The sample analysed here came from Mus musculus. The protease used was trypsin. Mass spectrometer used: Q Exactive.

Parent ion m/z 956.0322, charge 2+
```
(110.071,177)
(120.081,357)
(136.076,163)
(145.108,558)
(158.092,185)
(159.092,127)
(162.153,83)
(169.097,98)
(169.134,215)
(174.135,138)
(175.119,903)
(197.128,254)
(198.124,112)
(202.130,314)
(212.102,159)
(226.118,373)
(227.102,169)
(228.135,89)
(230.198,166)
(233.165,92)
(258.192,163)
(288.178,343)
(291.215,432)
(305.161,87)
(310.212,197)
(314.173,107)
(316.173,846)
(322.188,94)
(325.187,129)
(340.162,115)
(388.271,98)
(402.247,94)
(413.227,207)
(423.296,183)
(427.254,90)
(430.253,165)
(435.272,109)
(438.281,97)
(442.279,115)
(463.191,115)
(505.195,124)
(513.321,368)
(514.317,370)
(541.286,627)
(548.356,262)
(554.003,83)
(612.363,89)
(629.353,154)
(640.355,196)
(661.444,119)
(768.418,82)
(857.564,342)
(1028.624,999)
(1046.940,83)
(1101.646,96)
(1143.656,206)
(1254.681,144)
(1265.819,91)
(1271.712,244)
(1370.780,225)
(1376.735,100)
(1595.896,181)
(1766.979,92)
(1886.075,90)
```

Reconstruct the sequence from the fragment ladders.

The precursor appears at m/z 956.0322 with charge 2+; its neutral mass is 1910.050 Da.

y series from the C-terminal end, starting value H2O + H+ (19.018):
y1 175.119: +156.101 = R
y2 322.188: +147.069 = F
y3 435.272: +113.084 = L/I
y4 548.356: +113.084 = L/I
y5 661.444: +113.088 = L/I
y7 857.564: +196.120 = a gap that could be P + V
y9 1028.624: +171.060 = a gap that could be G + N
y10 1143.656: +115.032 = D
y11 1271.712: +128.056 = Q
y12 1370.780: +99.068 = V
y14 1595.896: +225.116 = a gap that could be P + Q
Difference between MH+ and the last y ion: 315.16 = a gap that could be G + N, after taking off the terminal +144.10

Reading the b ions from the N-terminus, with a proton (1.007) as the start:
b1 202.130: +201.123 = G with the terminal +144.10
b2 316.173: +114.043 = N
b3 413.227: +97.054 = P
b4 541.286: +128.059 = Q
b5 640.355: +99.069 = V
b6 768.418: +128.063 = Q

What the steps support is [iTRAQ4plex]-GNPQVQD{171.060}{196.120}LLLFR; they leave the rest open. Mass does not tell L from I, so L stands for either.

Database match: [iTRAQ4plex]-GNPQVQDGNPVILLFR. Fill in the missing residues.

171.060 Da is GN, whose residues add up to 171.064.
196.120 Da is PV, whose residues add up to 196.121.
Total: 1910.050 Da calculated, 1910.050 Da from the precursor.

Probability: 0.99
Fragment assignments: 175.12: y1; 322.19: y2; 435.27: y3; 548.36: y4; 661.44: y5; 857.56: y7; 1028.62: y9; 1143.66: y10; 1271.71: y11; 1370.78: y12; 1595.90: y14; 202.13: b1; 316.17: b2; 413.23: b3; 541.29: b4; 640.36: b5; 768.42: b6; 158.09: y1-NH3; 305.16: y2-NH3; 1254.68: y11-NH3; 174.14: a1; 288.18: a2; 612.36: a5; 169.13: internal PV-CO; 197.13: internal PV; 198.12: internal PQ-CO; 212.10: internal NP; 226.12: internal PQ; 228.14: internal QV; 310.21: internal PVI; 325.19: internal PQV; 340.16: internal NPQ; 423.30: internal PVIL; 120.08: imm. F; 145.11: whole tag